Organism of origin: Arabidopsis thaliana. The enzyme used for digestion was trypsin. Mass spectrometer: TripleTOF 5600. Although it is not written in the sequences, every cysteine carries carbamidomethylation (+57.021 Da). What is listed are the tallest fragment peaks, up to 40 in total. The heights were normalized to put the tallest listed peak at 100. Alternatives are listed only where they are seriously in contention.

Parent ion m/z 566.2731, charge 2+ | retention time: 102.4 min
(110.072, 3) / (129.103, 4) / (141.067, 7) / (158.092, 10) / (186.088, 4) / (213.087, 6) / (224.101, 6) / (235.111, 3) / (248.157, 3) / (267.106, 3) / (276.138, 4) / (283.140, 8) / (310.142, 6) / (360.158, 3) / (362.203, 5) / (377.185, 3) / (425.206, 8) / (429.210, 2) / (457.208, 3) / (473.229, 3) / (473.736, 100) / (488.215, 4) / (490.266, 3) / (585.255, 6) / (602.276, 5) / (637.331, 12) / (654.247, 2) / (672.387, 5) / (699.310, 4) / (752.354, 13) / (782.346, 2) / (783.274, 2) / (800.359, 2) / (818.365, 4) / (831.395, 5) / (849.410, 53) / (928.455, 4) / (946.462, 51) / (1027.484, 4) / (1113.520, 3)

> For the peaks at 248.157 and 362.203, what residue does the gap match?
Gap 114.046: asparagine (N), residue mass 114.043.

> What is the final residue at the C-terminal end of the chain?
Residue: lysine (K).

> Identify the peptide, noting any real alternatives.
NAPPDFQNTK
Estimated confidence: 99%
Lower-ranked matches: none close

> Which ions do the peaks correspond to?
129.103 (y1-H2O), 158.092 (a2), 186.088 (b2), 213.087 (PD internal), 248.157 (y2), 283.140 (b3), 310.142 (PPD internal), 360.158 (PDF internal), 362.203 (y3), 425.206 (y7++), 457.208 (PPDF internal), 473.229 (y4-NH3), 473.736 (y8++), 488.215 (PDFQ internal), 490.266 (y4), 637.331 (y5), 699.310 (PPDFQN internal), 752.354 (y6), 831.395 (y7-H2O), 849.410 (y7), 928.455 (y8-H2O), 946.462 (y8)